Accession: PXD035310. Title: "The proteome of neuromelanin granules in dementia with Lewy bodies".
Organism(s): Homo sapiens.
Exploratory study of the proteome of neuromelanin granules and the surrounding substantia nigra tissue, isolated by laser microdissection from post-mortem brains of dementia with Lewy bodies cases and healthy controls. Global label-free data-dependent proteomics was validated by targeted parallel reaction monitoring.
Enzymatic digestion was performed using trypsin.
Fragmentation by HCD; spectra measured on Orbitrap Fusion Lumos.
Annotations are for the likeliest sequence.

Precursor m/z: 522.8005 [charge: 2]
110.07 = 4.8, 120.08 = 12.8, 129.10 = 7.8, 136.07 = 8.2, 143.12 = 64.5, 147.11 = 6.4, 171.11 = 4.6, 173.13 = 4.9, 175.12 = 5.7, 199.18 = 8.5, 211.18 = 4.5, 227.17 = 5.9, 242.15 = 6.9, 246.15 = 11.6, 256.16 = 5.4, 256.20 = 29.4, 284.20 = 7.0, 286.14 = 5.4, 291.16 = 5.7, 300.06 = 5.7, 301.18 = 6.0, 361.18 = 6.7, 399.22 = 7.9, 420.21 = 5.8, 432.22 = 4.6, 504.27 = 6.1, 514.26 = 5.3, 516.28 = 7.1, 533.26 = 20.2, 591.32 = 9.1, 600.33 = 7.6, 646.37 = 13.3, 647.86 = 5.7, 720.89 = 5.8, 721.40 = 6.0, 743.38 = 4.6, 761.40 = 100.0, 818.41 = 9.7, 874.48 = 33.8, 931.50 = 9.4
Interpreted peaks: [(147.11, "y(1) +K"), (291.16, "y(3) +SG"), (420.21, "y(4) +E"), (646.37, "y(6) +LI"), (761.40, "y(7) +D"), (874.48, "y(8) +L"), (171.11, "b(1) +[+57.0215]-I"), (284.20, "b(2) +L"), (399.22, "b(3) +D"), (129.10, "y(1)-H2O"), (143.12, "a(1)"), (256.20, "a(2)"), (199.18, "internal-LI-CO"), (227.17, "internal-LI")]
Best candidate: [+57.0215]-ILDLIESGK 75% / something unlisted 25%
Observed mass: 1043.586 Da